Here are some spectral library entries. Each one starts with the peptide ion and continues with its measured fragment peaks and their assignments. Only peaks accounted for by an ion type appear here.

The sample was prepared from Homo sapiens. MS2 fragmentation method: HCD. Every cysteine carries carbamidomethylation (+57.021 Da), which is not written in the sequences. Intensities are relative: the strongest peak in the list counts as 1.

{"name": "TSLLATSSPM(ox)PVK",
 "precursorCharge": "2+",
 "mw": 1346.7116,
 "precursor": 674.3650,
 "mz_values": [1046.5553,982.5655,933.4731,915.4640,869.4740,862.4386,798.4398,761.3873,610.3581,587.3251,569.3329,486.2951,468.2807,458.3021,415.2580,397.2455,387.2619,373.2100,343.2352,302.1718,284.1610,227.1759,199.1823,197.1293,189.0877,173.0928,171.0766,147.1131,130.0866,129.1025],
 "intensity_values": [0.25,0.04,0.75,0.23,0.17,0.87,0.15,0.49,0.04,0.41,0.07,0.06,0.20,0.06,0.16,0.07,0.12,0.06,0.33,0.66,1.00,0.06,0.05,0.06,0.04,0.03,0.14,0.26,0.12,0.06],
 "ion": ["y10","y10-CH4SO","y9","y9-H2O","y9-CH4SO","y8","y8-CH4SO","y7","y6-CH4SO","y5","b6-H2O","b5","b5-H2O","a5","b4","b4-H2O","a4","internal-LATS","y3","b3","b3-H2O","internal-LL","internal-LL-CO","internal-PV","b2","internal-AT","b2-H2O","y1","y1-NH3","y1-H2O"]}
Confidence: confident

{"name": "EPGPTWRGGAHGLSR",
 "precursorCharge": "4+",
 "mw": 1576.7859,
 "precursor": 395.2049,
 "mz_values": [599.3175,590.3079,569.3123,548.7920,451.2388,447.2366,399.8805,375.2363,366.5319,366.1971,363.1952,362.9441,324.4258,285.1624,262.1511,209.0927,175.1195,110.0720],
 "intensity_values": [0.71,0.12,0.13,0.39,0.88,0.16,0.53,0.18,0.15,0.14,0.13,0.13,0.23,0.34,0.12,1.00,0.20,0.45],
 "ion": ["y11++","y11-H2O++","y5","y10++","y13+++","y9-NH3++","y11+++","y3","y10+++ M+1","y10+++","y14++++ M+1","y14++++","y12++++","y5++","y2","b2-H2O","y1","imm. H"]}
Confidence: confident

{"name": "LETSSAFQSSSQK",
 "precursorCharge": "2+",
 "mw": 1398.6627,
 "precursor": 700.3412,
 "mz_values": [1157.5448,1056.4941,969.4633,882.4353,811.3958,691.3298,664.3223,579.2731,536.2660,485.2348,449.2335,362.2037,344.1806,243.1333,216.0975,215.1388,147.1126,129.1021,102.0554,101.0715],
 "intensity_values": [0.68,0.48,0.36,0.39,0.47,0.21,0.25,0.07,0.25,0.07,0.09,0.08,0.16,1.00,0.29,0.70,0.24,0.20,0.08,0.07],
 "ion": ["y11","y10","y9","y8","y7","p-H2O++","y6","y11++","y5","y9++","y4","y3","b3","b2","internal-QS","a2","y1","y1-H2O","imm. E","imm. Q"]}
Confidence: confident

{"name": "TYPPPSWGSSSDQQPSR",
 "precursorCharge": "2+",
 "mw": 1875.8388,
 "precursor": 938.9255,
 "mz_values": [1515.6838,1418.6453,1321.5717,1048.4644,991.4489,806.8704,758.3430,709.8168,615.3225,359.2037,265.1186,237.1228],
 "intensity_values": [0.05,0.07,0.01,0.02,0.01,1.00,0.32,0.09,0.05,0.01,0.05,0.07],
 "ion": ["y14","y13","y12","y10","y9","y15++","y14++","y13++","y5","y3","b2","a2"]}
Confidence: confident

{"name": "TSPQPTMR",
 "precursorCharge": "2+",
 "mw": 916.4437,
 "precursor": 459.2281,
 "mz_values": [729.3696,632.3190,615.2938,504.2592,487.2330,486.2484,407.2069,365.1887,356.6763,307.6571,306.1591,252.6323,226.1183,198.1233,189.0868,175.1189,161.0919],
 "intensity_values": [0.39,0.12,0.05,1.00,0.04,0.02,0.01,0.33,0.08,0.04,0.01,0.01,0.38,0.11,0.10,0.05,0.16],
 "ion": ["y6","y5","y5-NH3","y4","y4-NH3","y4-H2O","y3","y6++","y6-NH3++","y5-H2O++","y2","y4++","internal-PQ","internal-PQ-CO","b2","y1","a2"]}
Confidence: confident